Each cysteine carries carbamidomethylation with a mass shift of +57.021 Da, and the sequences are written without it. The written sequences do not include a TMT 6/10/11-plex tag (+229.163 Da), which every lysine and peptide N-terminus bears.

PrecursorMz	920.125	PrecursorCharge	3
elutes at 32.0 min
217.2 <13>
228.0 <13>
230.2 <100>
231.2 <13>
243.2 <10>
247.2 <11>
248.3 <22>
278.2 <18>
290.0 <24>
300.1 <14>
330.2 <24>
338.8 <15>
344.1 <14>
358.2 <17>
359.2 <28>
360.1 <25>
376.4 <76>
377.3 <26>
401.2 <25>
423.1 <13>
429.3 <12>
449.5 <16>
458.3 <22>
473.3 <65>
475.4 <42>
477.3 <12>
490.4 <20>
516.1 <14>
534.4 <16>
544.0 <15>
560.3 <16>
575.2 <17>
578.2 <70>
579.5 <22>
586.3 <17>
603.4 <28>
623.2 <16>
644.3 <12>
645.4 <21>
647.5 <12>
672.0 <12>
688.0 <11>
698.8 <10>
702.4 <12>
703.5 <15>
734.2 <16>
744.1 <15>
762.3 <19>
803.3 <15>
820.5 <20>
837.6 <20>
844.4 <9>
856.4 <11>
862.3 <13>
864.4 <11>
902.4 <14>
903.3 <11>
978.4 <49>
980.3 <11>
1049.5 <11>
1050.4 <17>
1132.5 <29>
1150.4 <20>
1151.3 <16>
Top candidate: CSTPSTDATVQGNYEDTVQVK
Conf.: 99%
PTMs: only the fixed ones | Elemental formula: C110[13C]8H190N28[15N]2O43S | Cleavages seen: 11 of 20 | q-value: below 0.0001 | Source protein: Prostaglandin F2 receptor negative regulator (Ptgfrn, Q9WV91) | Residues: 119-139
Ion assignments:
- 358.2: y1-H2O
- 376.4: y1
- 377.3: y1 M+1
- 458.3: y2-NH3
- 475.4: y2
- 477.3: b2
- 560.3: b3-H2O
- 578.2: b3
- 586.3: y3-NH3
- 603.4: y3
- 702.4: y4
- 762.3: b5
- 803.3: y5
- 856.4: b14^2+
- 978.4: b7 or b16^2+
- 1049.5: b8
- 1132.5: b9-H2O or y19-H2O^2+
- 1150.4: b9
- 1151.3: b9 M+1

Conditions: Source species: Mus musculus. The sample was digested using trypsin. The data come from Orbitrap Eclipse. Fragment masses are of low resolution, good to about 0.5 m/z.